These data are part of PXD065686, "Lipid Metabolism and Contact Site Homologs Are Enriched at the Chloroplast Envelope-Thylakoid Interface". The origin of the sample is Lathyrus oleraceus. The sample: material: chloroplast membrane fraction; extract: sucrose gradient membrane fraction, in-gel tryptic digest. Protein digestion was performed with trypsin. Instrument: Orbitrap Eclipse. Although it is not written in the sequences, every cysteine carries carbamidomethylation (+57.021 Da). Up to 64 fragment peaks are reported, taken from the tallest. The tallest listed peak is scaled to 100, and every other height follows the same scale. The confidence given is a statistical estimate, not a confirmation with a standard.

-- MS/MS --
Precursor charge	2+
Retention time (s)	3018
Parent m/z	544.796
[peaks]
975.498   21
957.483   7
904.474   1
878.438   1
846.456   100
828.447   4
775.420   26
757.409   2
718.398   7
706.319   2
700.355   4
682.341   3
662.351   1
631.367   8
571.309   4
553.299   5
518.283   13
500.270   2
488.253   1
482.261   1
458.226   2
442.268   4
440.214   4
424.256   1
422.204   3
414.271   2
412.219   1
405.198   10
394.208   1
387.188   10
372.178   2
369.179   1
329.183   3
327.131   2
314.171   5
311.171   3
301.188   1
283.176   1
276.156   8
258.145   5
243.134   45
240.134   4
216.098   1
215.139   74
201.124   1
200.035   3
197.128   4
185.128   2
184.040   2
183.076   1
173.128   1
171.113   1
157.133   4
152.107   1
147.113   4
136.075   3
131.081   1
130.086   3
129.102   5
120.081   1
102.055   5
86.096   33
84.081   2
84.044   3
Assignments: 84.04 -> immonium E-H2O, 84.08 -> immonium K-NH3, 86.10 -> immonium L/I, 102.06 -> immonium E, 129.10 -> y1-H2O, 130.09 -> y1-NH3, 147.11 -> y1, 173.13 -> internal SL-CO, 201.12 -> internal SL, 215.14 -> a2, 216.10 -> internal AGS, 243.13 -> b2, 258.15 -> y2-H2O, 276.16 -> y2, 314.17 -> b3, 329.18 -> internal AGSL, 372.18 -> internal LEE, 387.19 -> y3-H2O, 405.20 -> y3, 440.21 -> b5-H2O, 458.23 -> b5, 488.25 -> y9^2, 500.27 -> y4-H2O, 518.28 -> y4, 553.30 -> b6-H2O, 571.31 -> b6, 631.37 -> y5, 718.40 -> y6, 757.41 -> y7-H2O, 775.42 -> y7, 828.45 -> y8-H2O, 846.46 -> y8, 957.48 -> y9-H2O, 975.50 -> y9
Sequences that fit: {"LEAGSLLEEK": "confident"}
Formula: C47H81N11O18; Calculated monoisotopic mass: 1087.5761 Da; Cleavages seen: 9 of 9; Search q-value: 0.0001; Organism: Pisum sativum; Order not shown by the fragments: none